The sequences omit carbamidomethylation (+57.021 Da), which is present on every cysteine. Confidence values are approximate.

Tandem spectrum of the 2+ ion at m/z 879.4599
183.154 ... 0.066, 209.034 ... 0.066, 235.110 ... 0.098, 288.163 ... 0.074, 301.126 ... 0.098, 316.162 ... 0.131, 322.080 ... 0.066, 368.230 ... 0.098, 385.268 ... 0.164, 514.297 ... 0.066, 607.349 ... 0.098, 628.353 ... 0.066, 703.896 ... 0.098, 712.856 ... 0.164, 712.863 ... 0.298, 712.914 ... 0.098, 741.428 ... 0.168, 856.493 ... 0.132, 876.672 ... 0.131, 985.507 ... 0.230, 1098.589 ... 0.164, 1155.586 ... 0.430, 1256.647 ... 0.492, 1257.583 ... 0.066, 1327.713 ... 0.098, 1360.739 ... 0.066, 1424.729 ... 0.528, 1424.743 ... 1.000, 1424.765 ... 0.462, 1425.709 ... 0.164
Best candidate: FSVPATGIEDLNEPIR (99%)
Modified residues: none
Chemical formula: C78H124N20O26
Theoretical neutral mass: 1756.8996 Da
Error: +3.2 ppm
Intensity explained: 55%
Bond coverage: 9 of 15
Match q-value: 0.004
Observed mass: 1756.905 Da
Annotated peaks: 1424.743 is y13, 1256.647 is y11, 1155.586 is y10, 712.863 is y13++, 985.507 is y8, 741.428 is y6, 1098.589 is y9, 316.162 is b3-H2O, 235.110 is b2, 368.230 is y3-NH3, 514.297 is y4, 628.353 is y5

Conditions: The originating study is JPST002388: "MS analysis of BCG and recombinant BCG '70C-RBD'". Sauton medium cultures; culture filtrate and cell lysate separated by SDS-PAGE; 40 and 60 kDa bands excised, reduced, alkylated, in-gel trypsin digestion; nanoLC on TripleTOF 5600+ in data-dependent mode. Experimental condition: organism: Mycobacterium bovis BCG; medium: Sauton medium; extract: SDS-PAGE gel band, in-gel trypsin digest. The protease here was trypsin. The peptides were measured on TripleTOF 5600.